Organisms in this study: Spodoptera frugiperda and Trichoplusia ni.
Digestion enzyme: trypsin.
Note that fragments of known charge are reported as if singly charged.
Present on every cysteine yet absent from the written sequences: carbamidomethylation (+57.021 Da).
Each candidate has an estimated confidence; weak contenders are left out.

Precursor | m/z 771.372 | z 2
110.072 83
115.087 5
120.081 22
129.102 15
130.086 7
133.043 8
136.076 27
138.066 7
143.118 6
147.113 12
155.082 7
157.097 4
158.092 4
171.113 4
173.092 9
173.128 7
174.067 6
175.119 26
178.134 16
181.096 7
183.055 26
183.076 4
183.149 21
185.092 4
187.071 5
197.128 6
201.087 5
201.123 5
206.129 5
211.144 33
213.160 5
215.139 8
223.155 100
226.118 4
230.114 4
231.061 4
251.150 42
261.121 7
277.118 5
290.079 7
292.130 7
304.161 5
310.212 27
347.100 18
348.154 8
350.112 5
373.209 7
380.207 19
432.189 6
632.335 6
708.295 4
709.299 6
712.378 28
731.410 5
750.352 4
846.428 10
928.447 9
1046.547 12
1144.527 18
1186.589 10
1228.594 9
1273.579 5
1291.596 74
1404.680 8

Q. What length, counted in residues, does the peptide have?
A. Number of residues: 12.

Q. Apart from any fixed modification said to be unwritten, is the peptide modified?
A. No modifications to list.

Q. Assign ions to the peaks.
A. y1 +R (175.119), y5 (712.378), y7 +TD (928.447), y9 +SE (1144.527), y10 +F (1291.596), y11 +I (1404.680), b2 +HI (251.150), y1-NH3 (158.092), y10-H2O (1273.579), b3-H2O (380.207), a2 (223.155), imm. H (110.072), imm. F (120.081), imm. Y (136.076)

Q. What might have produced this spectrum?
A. HIFSETDFNIYR
Match probability: 99%

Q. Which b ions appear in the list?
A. b2.

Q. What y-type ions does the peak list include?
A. y1, y5, y7, y9, y10 and y11.